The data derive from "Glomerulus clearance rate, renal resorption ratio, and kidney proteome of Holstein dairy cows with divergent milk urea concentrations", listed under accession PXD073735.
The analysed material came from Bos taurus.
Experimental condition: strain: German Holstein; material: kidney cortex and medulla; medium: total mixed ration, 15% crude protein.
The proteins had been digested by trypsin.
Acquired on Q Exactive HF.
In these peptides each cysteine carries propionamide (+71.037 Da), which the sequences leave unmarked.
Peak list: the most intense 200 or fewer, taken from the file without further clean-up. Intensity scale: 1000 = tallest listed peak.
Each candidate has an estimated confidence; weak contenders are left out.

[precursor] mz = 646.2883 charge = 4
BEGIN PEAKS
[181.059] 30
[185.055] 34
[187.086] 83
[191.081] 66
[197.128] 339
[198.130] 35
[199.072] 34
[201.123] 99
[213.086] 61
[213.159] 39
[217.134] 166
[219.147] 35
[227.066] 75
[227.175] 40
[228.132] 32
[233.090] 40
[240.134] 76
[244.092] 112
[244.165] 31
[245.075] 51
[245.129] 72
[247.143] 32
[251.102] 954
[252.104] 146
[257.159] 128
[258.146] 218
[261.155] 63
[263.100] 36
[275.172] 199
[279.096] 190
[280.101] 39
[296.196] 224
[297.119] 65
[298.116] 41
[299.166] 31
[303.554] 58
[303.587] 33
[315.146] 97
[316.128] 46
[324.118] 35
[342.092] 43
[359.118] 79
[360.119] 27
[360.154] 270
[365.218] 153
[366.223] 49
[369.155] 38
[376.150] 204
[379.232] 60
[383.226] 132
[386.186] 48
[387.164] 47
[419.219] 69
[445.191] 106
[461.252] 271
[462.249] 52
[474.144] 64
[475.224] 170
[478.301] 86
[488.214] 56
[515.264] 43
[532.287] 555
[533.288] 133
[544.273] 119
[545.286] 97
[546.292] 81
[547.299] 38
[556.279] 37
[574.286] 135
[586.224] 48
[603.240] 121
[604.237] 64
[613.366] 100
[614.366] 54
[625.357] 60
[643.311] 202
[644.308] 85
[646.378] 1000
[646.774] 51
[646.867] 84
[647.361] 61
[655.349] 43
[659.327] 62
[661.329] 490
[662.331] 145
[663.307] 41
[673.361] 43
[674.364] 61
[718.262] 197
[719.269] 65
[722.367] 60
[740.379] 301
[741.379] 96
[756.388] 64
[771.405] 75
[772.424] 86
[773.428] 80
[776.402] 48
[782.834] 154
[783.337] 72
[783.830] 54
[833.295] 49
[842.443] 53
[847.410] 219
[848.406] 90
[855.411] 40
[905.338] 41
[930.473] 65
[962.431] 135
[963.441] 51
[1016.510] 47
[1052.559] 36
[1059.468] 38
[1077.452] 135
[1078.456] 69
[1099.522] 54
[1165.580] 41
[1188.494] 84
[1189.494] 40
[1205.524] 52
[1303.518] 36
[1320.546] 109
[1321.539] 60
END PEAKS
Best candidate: DYPVVSIEDPFDQDDWEAWQK
Reliability: confident
Modifications: none
Formula: C118H160N26O40
Error: -1.7 ppm
Matched intensity: 65%
Bond coverage: 14 of 20
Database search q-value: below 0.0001
Source protein: Alpha-enolase (ENO1, Q9XSJ4)
Species: Bos taurus
Residues whose order the peaks leave open: D1-Y2, I7-D9, P10-F11, W16-E17, Q20-K21
Marked peaks:
197.128: int(PV)
198.130: int(PV)+i
201.123: int(SI)
213.086: int(DP)
217.134: int(PF-28)
227.066: int(ED-18)
244.092: int(DQ)
245.075: int(ED)
245.129: int(PF)
251.102: a2
252.104: a2+i
257.159: y2-18
258.146: y2-17
263.100: int(FD)
275.172: y2
279.096: b2
280.101: b2+i
296.196: int(PVV)
298.116: int(WE-18)
315.146: int(WQ)
316.128: int(WE)
359.118: int(DQD)
360.119: int(DQD)+i
360.154: int(DPF)
369.155: int(WEA-18)
376.150: b3
383.226: int(PVVS)
387.164: int(WEA)
445.191: int(SIED)
461.252: y3
474.144: int(DQDD)
475.224: b4
488.214: int(PFDQ)
515.264: y4-17
532.287: y4
533.288: y4+i
546.292: a5
547.299: a5+i
556.279: b5-18
574.286: b5
603.240: int(PFDQD)
625.357: int(PVVSIE)
643.311: b6-18
644.308: b6-18+i
661.329: b6
662.331: b6+i
718.262: int(PFDQDD)
719.269: int(PFDQDD)+i
756.388: b7-18
782.834: y12(2+)
783.337: y12(2+)+i
847.410: y6
848.406: y6+i
962.431: y7
963.441: y7+i
1059.468: y8-18
1077.452: y8
1078.456: y8+i
1188.494: y9-17
1189.494: y9-17+i
1205.524: y9
1303.518: y10-17
1320.546: y10
1321.539: y10+i